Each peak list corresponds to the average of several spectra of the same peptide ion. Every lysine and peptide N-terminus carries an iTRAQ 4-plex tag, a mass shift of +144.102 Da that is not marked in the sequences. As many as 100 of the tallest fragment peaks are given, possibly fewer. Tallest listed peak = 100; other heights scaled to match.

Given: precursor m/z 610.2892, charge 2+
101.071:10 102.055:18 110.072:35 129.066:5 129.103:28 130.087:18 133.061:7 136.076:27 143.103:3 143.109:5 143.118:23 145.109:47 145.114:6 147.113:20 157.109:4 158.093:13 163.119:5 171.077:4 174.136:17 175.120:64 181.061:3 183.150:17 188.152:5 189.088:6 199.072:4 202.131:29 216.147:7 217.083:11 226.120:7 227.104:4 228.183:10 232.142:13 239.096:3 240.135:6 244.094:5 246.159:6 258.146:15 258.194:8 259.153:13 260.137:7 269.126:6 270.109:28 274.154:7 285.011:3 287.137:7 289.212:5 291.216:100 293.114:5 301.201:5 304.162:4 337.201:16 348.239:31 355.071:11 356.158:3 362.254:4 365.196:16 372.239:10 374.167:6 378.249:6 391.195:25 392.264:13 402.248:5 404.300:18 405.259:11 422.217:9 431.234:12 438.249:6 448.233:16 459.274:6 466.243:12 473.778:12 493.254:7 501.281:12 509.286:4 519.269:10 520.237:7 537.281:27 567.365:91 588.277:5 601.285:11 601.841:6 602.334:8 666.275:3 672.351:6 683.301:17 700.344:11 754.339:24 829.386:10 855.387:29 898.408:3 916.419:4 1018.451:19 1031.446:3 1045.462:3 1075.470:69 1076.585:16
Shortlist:
#1 GYTAYESER | 0.99
Matched intensity: 38% | Backbone bonds with an ion: 8 of 8
Interpreted peaks:
ion	m/z
imm(E)	102.055
imm(Y)	136.076
cleaved tag	145.109
y1-H2O+	157.109
y1-NH3+	158.093
a1+	174.136
y1+	175.120
b1+	202.131
y2-NH3+	287.137
y2+	304.162
a2+	337.201
b2+	365.196
y3-NH3+	374.167
y3+	391.195
a3+	438.249
b3-H2O+	448.233
b3+	466.243
a4+	509.286
b4-H2O+	519.269
y4+	520.237
b4+	537.281
precursor-H2O++	601.285
y5-NH3+	666.275
a5+	672.351
y5+	683.301
b5+	700.344
y6+	754.339
b6+	829.386
y7+	855.387
b7-H2O+	898.408
b7+	916.419
y8+	1018.451
b8+	1045.462

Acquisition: The sample originates from Plasmodium falciparum. Fragmentation type: HCD.